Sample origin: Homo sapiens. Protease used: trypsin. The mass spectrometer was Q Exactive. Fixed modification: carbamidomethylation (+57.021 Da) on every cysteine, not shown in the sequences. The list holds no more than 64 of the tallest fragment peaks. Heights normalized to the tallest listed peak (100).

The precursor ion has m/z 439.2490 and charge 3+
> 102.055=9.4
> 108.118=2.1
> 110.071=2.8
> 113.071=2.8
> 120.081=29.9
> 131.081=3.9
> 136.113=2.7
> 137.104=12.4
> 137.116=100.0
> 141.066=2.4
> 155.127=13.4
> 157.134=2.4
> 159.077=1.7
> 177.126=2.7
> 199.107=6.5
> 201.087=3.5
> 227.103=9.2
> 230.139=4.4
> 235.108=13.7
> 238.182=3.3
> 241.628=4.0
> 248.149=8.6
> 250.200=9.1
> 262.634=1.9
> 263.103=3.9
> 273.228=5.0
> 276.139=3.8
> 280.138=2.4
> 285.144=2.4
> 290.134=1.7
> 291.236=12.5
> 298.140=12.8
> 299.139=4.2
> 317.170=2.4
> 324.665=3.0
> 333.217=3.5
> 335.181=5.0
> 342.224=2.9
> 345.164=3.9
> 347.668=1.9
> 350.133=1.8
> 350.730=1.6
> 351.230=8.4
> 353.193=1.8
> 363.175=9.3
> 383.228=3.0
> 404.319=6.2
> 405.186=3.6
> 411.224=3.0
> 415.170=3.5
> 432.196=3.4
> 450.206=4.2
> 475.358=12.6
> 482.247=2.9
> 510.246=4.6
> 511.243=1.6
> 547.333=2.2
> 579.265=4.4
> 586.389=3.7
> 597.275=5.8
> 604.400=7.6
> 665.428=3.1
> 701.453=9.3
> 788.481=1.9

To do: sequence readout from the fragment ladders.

The precursor m/z of 439.2490 at charge 3+ translates to a neutral mass of 1314.725 Da.

y series (read from the C-terminus; start 19.018, water plus a proton):
y1 155.127: +136.109 = K(+8.01)
y2 291.236: +136.109 = K(+8.01)
y3 404.319: +113.083 = L/I
y4 475.358: +71.039 = A
y5 604.400: +129.042 = E
y6 701.453: +97.053 = P
y7 788.481: +87.028 = S
From the last y ion up to MH+: 527.25 = an unread stretch

These singly charged ions give only part of the sequence: <527.25>SPEALK[Label:13C(6)15N(2)]K[Label:13C(6)15N(2)]. Any L could be I.

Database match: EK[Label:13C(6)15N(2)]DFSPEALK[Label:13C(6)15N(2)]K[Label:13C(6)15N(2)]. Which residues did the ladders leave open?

Gap 527.25 -> EK[Label:13C(6)15N(2)]DF (527.247)
Total: 1314.725 Da calculated, 1314.725 Da from the precursor.

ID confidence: almost certain, 99%
Ions assigned: a1 102.055 | imm F 120.081 | y1-H2O 137.116 | y1 155.127 | y4²⁺ 238.182 | b2-H2O 248.149 | y2-H2O 273.228 | y2 291.236 | int PEA 298.140 | b5-H2O²⁺ 299.139 | y6-H2O²⁺ 342.224 | b6-H2O²⁺ 347.668 | int DFS 350.133 | y6²⁺ 351.230 | a3 353.193 | b3-H2O 363.175 | y3 404.319 | int PEAL 411.224 | y4 475.358 | b4-H2O 510.246 | int PEALK[Label:13C(6)15N(2)] 547.333 | y5-H2O 586.389 | b5-H2O 597.275 | y5 604.400 | y6 701.453 | y7 788.481